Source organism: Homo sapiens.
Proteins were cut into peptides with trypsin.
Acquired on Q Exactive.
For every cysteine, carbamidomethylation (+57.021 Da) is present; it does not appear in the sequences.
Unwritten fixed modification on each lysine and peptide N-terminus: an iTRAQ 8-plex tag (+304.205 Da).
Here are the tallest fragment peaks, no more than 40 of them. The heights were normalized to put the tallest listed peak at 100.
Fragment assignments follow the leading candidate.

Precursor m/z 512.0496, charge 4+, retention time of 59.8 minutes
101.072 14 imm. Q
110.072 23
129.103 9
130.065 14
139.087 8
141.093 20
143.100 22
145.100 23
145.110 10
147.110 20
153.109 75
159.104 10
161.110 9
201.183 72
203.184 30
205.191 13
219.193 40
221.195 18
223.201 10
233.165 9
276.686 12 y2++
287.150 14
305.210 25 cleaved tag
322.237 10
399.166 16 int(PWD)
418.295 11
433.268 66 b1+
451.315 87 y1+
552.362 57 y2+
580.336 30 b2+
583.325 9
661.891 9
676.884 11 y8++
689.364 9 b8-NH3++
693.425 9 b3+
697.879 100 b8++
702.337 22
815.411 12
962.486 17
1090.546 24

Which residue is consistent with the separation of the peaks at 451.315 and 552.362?
The residue mass of threonine (T) is 101.048, which matches the gap of 101.047.

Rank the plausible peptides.
QFLFRPWDVTK 99%